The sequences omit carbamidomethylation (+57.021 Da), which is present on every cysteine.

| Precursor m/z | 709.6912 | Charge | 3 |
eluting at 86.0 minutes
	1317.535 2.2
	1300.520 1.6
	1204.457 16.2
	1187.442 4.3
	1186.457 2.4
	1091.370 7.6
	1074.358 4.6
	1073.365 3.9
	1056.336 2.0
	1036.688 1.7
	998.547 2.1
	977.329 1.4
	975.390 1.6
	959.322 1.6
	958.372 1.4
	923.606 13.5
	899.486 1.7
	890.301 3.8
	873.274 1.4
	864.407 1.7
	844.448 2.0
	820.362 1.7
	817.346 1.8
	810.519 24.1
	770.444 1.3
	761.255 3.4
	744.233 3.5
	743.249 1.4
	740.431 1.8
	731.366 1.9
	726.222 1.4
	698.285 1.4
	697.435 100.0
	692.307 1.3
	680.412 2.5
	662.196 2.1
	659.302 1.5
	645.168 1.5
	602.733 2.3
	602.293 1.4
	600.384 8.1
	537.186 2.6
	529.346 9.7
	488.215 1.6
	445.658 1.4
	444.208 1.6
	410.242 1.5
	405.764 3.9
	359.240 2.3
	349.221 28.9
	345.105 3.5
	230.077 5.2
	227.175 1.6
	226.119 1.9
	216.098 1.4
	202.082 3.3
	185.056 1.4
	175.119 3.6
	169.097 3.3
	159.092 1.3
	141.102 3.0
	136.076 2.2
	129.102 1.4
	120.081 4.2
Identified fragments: {"y1": 175.119, "y3": 359.240, "y5": 529.346, "y6": 600.384, "y7": 697.435, "y7++": 349.221, "y8": 810.519, "y8++": 405.764, "y9": 923.606, "y10": 1036.688, "b2": 230.077, "b3": 345.105, "b6": 662.196, "b7": 761.255, "b8": 890.301, "b9": 977.329, "b10": 1091.370, "b11": 1204.457, "b12": 1317.535, "y7-NH3": 680.412, "b6-NH3": 645.168, "b7-H2O": 743.249, "b7-NH3": 744.233, "b8-NH3": 873.274, "b9-H2O": 959.322, "b10-H2O": 1073.365, "b10-NH3": 1074.358, "b11-H2O": 1186.457, "b11-NH3": 1187.442, "b12-NH3": 1300.520, "a2": 202.082, "PA-CO internal": 141.102, "PA internal": 169.097, "PAG internal": 226.119, "LL internal": 227.175, "PAGIA internal": 410.242, "ESNL internal": 444.208}
Candidates: {"DNDSDDVESNLLLPAGIALR": "99%"}
PTMs: none
Elemental formula: C89H147N25O35
Theoretical neutral mass: 2126.0491 Da
Cleavages seen: 14 of 19
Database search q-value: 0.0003
Neutral mass: 2126.052 Da

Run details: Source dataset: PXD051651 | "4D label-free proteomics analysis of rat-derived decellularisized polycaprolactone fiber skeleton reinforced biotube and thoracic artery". Material from Rattus norvegicus was analysed. Proteolysis: trypsin. Fragmentation: HCD; instrument: Orbitrap Fusion.